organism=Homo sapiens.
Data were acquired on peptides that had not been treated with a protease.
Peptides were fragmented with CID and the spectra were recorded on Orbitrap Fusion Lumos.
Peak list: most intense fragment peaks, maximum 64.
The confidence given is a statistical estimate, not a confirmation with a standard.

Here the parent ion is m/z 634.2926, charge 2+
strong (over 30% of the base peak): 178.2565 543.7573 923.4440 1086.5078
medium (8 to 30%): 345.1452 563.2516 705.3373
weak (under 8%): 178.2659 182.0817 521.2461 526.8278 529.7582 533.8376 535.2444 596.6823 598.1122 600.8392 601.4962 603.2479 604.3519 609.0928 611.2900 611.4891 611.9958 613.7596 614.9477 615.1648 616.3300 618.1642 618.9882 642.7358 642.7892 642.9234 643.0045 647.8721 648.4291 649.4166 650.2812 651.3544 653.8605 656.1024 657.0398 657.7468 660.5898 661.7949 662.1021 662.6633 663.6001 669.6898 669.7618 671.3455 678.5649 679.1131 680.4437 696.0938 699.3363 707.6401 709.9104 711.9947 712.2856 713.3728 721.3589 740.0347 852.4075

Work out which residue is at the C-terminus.
Tyrosine [Y].

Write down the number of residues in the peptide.
Peptide length = 9 residues.

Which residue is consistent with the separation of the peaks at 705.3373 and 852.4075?
The distance between the peaks is 147.0702, which fits the residue mass of phenylalanine (F), 147.0684.

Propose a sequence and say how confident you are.
YHYLQFAYY
Certainty: very strong

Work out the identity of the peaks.
182.0817: y1+, 345.1452: y2+, 563.2516: y4+, 705.3373: b5+, 852.4075: b6+, 923.4440: b7+, 1086.5078: b8+, 543.7573: b8++, 535.2444: b8-NH3++

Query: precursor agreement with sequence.
With a calculated m/z of 634.2928, the error comes to -0.2 ppm.